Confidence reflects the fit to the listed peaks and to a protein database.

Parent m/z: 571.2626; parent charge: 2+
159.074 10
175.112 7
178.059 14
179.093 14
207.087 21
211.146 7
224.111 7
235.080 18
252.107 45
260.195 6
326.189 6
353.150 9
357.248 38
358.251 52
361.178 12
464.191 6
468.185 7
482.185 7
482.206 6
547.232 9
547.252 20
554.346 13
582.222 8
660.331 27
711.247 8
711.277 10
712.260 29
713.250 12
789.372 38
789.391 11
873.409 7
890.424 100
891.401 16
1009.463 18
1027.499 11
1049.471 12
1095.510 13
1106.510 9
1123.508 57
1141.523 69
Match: GH(+57.02)TELGEGER
Match confidence: 0.70
Other candidates: (+57.02)-GHTELGEGER (confidence 0.15)
Measured neutral mass: 1140.511 Da
Interpreted peaks (first sequence): [(224.111, "a2"), (252.107, "b2"), (353.150, "b3"), (361.178, "y3"), (464.191, "b4-H2O"), (482.206, "b4"), (547.252, "y5"), (660.331, "y6"), (789.372, "y7"), (873.409, "y8-NH3"), (890.424, "y8"), (1141.523, "prec")]

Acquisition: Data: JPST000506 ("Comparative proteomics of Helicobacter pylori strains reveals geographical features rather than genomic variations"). Experimental condition: organism: Helicobacter pylori. Protein digestion was performed with trypsin.